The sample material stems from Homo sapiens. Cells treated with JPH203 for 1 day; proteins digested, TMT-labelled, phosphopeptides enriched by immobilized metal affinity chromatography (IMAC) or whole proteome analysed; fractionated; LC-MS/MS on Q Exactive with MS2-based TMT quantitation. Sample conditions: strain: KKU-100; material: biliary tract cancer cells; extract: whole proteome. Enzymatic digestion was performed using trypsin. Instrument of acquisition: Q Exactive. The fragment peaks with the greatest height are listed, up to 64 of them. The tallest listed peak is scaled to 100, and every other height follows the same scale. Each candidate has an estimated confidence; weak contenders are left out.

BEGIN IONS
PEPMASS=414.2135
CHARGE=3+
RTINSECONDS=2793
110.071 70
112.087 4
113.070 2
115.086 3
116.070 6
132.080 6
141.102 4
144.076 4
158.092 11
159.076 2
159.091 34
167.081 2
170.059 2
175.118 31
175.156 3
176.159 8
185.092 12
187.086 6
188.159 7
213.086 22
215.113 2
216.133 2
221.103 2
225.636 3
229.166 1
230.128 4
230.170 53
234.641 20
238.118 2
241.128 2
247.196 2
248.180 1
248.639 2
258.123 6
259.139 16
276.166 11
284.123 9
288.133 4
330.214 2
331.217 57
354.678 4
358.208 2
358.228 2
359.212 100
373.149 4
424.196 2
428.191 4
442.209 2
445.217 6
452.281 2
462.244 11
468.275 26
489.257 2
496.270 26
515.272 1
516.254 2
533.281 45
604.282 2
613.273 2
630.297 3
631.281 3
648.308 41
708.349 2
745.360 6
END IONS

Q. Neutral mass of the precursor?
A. The value is 1239.619 Da, the product of (m/z − 1.00728) and 3.

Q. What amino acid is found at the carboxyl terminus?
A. Residue: arginine (R).

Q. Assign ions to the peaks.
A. 110.071 is immonium H; 112.087 is immonium R-NH3; 158.092 is y1-NH3; 159.091 is immonium W; 175.118 is y1; 185.092 is int. PD-CO; 213.086 is int. PD; 230.128 is int. AW-CO; 230.170 is cleaved tag; 248.639 is b2²⁺; 258.123 is int. AW; 259.139 is y2-NH3; 276.166 is y2; 284.123 is int. PDA; 288.133 is int. WT; 331.217 is a1; 354.678 is b4²⁺; 359.212 is b1; 373.149 is int. DAW; 445.217 is y3-NH3; 462.244 is y3; 468.275 is a2; 496.270 is b2; 515.272 is y4-H2O; 516.254 is y4-NH3; 533.281 is y4; 630.297 is y5-H2O; 631.281 is y5-NH3; 648.308 is y5; 708.349 is b4; 745.360 is y6

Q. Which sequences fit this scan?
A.
  (+229.16)-EHPDAWTR, 0.99

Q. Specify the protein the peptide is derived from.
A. Exportin-1 (XPO1, O14980), residues 55 to 62.

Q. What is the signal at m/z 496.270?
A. At m/z 496.270: b2, corresponding to the first 2 residues (EH), charge 1+.

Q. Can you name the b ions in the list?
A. b1, b2 and b4.

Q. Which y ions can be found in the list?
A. y1, y2, y3, y4, y5 and y6.